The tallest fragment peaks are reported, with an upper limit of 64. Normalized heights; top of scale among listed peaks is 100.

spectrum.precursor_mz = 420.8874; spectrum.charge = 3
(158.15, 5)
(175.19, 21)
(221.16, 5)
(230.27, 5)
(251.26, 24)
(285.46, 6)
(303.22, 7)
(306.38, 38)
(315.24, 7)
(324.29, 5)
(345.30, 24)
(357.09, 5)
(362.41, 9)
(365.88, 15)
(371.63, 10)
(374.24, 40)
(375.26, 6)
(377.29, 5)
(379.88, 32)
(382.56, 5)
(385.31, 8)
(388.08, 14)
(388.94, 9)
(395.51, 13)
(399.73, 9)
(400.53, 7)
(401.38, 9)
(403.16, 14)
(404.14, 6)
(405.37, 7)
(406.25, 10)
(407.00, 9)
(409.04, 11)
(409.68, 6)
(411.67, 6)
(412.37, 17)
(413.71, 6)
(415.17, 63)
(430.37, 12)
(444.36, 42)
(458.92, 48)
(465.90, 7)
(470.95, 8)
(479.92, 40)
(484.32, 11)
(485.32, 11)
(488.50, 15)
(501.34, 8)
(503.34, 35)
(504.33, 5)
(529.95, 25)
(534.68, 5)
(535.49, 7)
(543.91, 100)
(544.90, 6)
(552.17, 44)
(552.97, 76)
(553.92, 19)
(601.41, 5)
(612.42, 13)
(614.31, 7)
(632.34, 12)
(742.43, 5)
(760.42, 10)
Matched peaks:
- y1, 175.19
- y2, 303.22
- y3, 374.24
- y4, 503.34
- y5, 632.34
- y6, 760.42
- y7++, 458.92
- y7+++, 306.38
- b1, 345.30
- b2, 501.34
- b2++, 251.26
- b3++, 315.24
- b4++, 379.88
- b5++, 444.36
- b6++, 479.92
- b7++, 543.91
- y1-NH3, 158.15
- y5-H2O, 614.31
- y6-H2O, 742.43
- b2-NH3, 484.32
- b3-NH3, 612.42
- b6-H2O++, 470.95
- a3, 601.41
- precursor-H2O+++, 415.17
- y3 isotope, 375.26
- y4 isotope, 504.33
Peptide: (+229.16)-DRQEEAQR (99%)
Elemental formula: C47[13C]4H86N17[15N]O19
Theoretical neutral mass: 1259.6421 Da
Bonds covered: 7 of 7
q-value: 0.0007
Protein match: Ubiquitin carboxyl-terminal hydrolase 8 (USP8, P40818)
Protein's organism: Homo sapiens
Observed mass: 1259.640 Da
Residues the ladder does not order: none

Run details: The specimen is from Homo sapiens. Peptides were produced with trypsin as the protease. Instrument = Orbitrap Fusion Lumos; fragmentation = CID. The fragment scans are low resolution (about ±0.5 m/z).